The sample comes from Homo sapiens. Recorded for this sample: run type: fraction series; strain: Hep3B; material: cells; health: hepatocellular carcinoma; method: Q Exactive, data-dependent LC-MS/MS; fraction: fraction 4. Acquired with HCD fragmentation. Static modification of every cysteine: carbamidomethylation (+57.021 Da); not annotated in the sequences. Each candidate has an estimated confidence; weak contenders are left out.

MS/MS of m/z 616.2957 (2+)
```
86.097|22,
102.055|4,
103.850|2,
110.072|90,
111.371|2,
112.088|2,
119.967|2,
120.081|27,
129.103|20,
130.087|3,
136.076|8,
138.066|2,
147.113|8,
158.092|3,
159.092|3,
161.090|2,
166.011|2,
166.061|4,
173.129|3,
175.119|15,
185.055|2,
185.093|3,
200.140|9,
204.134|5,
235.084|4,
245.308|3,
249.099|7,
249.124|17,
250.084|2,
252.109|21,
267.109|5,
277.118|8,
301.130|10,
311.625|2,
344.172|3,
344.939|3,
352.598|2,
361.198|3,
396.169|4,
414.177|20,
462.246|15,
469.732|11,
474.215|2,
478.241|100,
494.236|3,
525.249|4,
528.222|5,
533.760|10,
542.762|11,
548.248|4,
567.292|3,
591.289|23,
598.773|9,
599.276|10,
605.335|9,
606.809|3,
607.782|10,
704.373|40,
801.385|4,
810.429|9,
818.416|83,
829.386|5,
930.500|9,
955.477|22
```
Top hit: FEHNLETWR, 0.99
Modifications: none
Chemical formula: C56H78N16O16
Calculated monoisotopic mass: 1230.5782 Da
Precursor mass error: -1.1 ppm
Species: Homo sapiens
Observed mass: 1230.577 Da
Order taken from the database: none
Assignments: 478.241 [y(7)++] | 110.072 [immonium H] | 818.416 [y(6)] | 704.373 [y(5)] | 120.081 [immonium F] | 591.289 [y(4)] | 86.097 [immonium L/I] | 955.477 [y(7)] | 252.109 [internal HN] | 414.177 [b(3)] | 249.124 [a(2)] | 175.119 [y(1)] | 462.246 [y(3)] | 469.732 [y(7)-NH3++] | 542.762 [y(8)++] | 607.782 [precursor-NH3++] | 533.760 [y(8)-H2O++] | 277.118 [b(2)] | 249.099 [internal EH-H2O] | 267.109 [internal EH] | 528.222 [b(4)] | 102.055 [immonium E] | 801.385 [y(6)-NH3] | 396.169 [b(3)-H2O] | 494.236 [internal EHNL] | 361.198 [y(2)] | 158.092 [y(1)-NH3] | 159.092 [immonium W] | 344.172 [y(2)-NH3] | 112.088 [immonium R-NH3]